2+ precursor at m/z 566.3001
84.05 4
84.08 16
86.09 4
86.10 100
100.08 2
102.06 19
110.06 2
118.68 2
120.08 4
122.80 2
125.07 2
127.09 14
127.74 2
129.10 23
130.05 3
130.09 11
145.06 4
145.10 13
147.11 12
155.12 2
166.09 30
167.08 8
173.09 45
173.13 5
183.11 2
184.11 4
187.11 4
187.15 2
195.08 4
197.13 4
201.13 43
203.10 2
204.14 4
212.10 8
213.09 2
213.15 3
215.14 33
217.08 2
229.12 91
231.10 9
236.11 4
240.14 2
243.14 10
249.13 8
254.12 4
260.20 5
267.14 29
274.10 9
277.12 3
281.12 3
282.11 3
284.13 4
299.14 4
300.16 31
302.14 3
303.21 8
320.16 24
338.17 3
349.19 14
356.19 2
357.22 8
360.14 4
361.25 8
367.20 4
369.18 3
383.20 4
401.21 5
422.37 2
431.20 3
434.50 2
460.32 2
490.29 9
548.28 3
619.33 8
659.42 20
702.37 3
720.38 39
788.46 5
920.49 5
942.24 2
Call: EVATN[+0.9840]GLDALK, probability 95%
Precursor mass error: +3.3 ppm
Share of listed intensity explained: 44%
Cleavages seen: 5 of 10
Neutral mass: 1130.586 Da
Order taken from the database: E1-V2, N5-A9
Fragment assignments: 86.10 = imm(L/I) | 229.12 = b2 | 201.13 = a2 | 300.16 = b3 | 129.10 = y1-H2O | 102.06 = a1 | 84.08 = imm(K-NH3) | 147.11 = y1 | 130.09 = y1-NH3 | 274.10 = internal-TN[+0.9840]G | 401.21 = b4 | 260.20 = y2 | 84.05 = imm(E-H2O) | 383.20 = b4-H2O

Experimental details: The biological material was derived from Borreliella burgdorferi.